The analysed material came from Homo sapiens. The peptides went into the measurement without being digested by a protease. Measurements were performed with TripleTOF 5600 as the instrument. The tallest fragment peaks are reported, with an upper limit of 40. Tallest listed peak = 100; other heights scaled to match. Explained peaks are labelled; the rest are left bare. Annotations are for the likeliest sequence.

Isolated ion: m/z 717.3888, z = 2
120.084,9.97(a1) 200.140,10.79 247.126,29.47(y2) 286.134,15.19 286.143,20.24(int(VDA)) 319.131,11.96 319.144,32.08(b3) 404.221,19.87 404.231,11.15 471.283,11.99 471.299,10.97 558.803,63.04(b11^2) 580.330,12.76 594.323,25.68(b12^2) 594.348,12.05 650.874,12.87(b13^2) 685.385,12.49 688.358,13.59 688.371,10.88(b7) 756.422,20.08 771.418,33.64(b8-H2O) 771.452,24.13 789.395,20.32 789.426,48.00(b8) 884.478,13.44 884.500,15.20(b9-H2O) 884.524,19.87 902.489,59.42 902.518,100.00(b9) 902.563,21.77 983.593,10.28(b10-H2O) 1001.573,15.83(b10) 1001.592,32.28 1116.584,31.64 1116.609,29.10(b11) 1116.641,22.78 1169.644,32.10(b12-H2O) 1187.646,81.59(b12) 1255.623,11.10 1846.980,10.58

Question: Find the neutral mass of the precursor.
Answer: From (m/z − 1.00728) × 2 we get 1432.763 Da.

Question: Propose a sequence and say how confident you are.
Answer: FGNIKGATIVDALD
Assignment confidence: almost certain, 99%

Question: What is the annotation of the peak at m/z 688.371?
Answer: The ion observed at m/z 688.371 is b7. It represents the first 7 residues (FGNIKGA), charge 1+.

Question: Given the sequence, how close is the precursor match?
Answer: Referenced to the computed m/z of 717.3854, the error is +4.8 ppm.

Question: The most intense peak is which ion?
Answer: m/z 902.518 represents b9, namely the first 9 residues (FGNIKGATI), charge 1+.

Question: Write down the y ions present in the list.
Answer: y2.